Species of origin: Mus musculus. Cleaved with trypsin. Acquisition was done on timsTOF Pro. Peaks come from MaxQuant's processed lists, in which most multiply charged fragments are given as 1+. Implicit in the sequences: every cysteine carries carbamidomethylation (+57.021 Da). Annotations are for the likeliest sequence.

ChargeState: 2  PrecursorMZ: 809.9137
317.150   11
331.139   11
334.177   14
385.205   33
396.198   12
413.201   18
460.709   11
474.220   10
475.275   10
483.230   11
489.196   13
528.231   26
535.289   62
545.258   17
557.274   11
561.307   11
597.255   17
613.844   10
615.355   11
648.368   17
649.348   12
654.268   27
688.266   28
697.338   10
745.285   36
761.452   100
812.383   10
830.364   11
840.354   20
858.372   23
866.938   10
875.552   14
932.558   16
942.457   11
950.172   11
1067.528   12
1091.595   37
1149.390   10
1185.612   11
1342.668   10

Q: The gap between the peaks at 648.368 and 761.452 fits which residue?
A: The spacing of 113.084 matches leucine or isoleucine (L/I), whose residue mass is 113.084.

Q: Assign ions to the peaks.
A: 535.289 y4 | 648.368 y5 | 761.452 y6 | 1091.595 y9 | 413.201 b4 | 528.231 b5 | 688.266 b6 | 745.285 b7 | 858.372 b8 | 840.354 b8-H2O | 1067.528 b10-NH3

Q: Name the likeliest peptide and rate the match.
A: (-17.03)-QTSLDCGILITWTK, 99%

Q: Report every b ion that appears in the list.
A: b4, b5, b6, b7 and b8.

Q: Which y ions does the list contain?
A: y4, y5, y6 and y9.